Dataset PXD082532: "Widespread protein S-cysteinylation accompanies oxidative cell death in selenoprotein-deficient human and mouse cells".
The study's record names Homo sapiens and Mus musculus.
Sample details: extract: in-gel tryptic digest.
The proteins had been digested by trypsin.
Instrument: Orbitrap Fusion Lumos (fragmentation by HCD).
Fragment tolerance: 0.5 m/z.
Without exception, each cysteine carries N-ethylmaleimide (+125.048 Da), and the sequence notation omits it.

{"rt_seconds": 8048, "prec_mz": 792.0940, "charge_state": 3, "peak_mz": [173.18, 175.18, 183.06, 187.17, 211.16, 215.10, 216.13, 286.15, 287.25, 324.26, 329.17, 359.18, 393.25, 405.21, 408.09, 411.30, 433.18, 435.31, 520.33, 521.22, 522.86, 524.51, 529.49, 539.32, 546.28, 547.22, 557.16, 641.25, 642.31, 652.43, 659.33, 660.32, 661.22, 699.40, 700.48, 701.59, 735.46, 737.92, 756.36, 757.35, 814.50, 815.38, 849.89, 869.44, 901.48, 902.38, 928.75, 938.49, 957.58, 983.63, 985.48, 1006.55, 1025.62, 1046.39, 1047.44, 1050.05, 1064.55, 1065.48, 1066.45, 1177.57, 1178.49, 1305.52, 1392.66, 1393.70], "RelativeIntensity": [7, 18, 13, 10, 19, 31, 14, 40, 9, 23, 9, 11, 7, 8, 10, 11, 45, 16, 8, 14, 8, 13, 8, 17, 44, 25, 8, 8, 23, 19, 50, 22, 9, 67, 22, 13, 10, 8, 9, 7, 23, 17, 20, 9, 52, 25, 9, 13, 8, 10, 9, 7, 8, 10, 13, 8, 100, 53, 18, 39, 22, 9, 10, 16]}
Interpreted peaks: 175.18 = y1; 359.18 = y3; 642.31 = y6; 699.40 = y7; 814.50 = y8; 901.48 = y9; 1064.55 = y10; 1177.57 = y11; 1305.52 = y12; 1392.66 = y13; 215.10 = b2; 286.15 = b3; 433.18 = b4; 546.28 = b5; 659.33 = b6; 756.36 = b7; 869.44 = b8; 435.31 = b8++; 737.92 = b13++; 1046.39 = y10-H2O; 1047.44 = y10-NH3; 641.25 = b6-H2O; 187.17 = a2; 405.21 = a4; 660.32 = b6 iso1; 700.48 = y7 iso1; 902.38 = y9 iso1; 1065.48 = y10 iso1; 1178.49 = y11 iso1
Proposed peptide: [Acetyl]-TAAFLLPILSQIYSDGPGEALR
P(correct): 0.85
Elemental formula: C109H172N26O33; Monoisotopic mass: 2373.2580 Da; Backbone bonds with an ion: 17 of 21; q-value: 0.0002; Protein match: ATP-dependent RNA helicase DDX3X (DDX3X, O00571); Species: Homo sapiens; Precursor neutral mass: 2373.260 Da; Order not shown by the fragments: T1-A2, P17-E19, A20-L21